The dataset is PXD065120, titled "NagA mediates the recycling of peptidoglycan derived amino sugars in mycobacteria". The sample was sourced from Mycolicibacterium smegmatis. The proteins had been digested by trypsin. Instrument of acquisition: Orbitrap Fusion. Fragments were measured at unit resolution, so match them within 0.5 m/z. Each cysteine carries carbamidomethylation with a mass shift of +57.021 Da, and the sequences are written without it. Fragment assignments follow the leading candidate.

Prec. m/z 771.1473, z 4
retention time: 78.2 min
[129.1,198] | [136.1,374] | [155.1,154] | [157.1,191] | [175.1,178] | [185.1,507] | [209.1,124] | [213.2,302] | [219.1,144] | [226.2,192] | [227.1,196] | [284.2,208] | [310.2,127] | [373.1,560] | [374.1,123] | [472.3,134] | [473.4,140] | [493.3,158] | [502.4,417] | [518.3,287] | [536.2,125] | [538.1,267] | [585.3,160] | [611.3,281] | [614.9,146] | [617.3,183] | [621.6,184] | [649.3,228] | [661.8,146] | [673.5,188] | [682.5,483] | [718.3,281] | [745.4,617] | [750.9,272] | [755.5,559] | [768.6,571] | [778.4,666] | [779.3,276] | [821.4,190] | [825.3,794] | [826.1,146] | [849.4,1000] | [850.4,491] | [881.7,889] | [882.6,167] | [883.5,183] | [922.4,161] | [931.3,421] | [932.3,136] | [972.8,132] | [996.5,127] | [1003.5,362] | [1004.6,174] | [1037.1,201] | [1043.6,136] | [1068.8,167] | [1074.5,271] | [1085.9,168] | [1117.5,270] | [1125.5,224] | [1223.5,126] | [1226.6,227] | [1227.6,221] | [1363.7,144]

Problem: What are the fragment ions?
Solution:
175.1 → y1 +R
518.3 → y4 +TLE
617.3 → y5 +V
883.5 → y7 +EH
996.5 → y8 +L
1125.5 → y9 +E
1226.6 → y10 +T
1363.7 → y11 +H
682.5 → y11++
768.6 → y13++ +TA
825.3 → y14++ +I
881.7 → y15++ +L
931.3 → y16++ +V
1068.8 → y19++ +GAM[Oxidation]
1117.5 → y20++ +P
745.4 → y20+++
373.1 → b3 +SRE
649.3 → b5 +IY
778.4 → b6 +E
849.4 → b7 +A
1003.5 → b9 +PG
502.4 → b9++
1074.5 → b10 +A
538.1 → b10++
611.3 → b11++ +M[Oxidation]
1043.6 → b19++
157.1 → y1-H2O
226.2 → b2-H2O
227.1 → b2-NH3
136.1 → imm. Y
374.1 → b3 iso1
779.3 → b6 iso1
850.4 → b7 iso1
1227.6 → y10 iso1

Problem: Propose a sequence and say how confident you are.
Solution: SREIYEAPGAM[Oxidation]VLITAHTELEHVTLER
Reliability: high, 99%

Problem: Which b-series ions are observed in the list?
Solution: b3, b5, b6, b7, b9, b10, b11 and b19.

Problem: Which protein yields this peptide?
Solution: Argininosuccinate synthase (argG, A0QYS6), residues 268 to 294.

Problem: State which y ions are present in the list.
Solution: y1, y4, y5, y7, y8, y9, y10, y11, y13, y14, y15, y16, y19 and y20.

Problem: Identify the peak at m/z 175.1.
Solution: Assignment for m/z 175.1: y1, i.e. the last residue (R), charge 1+.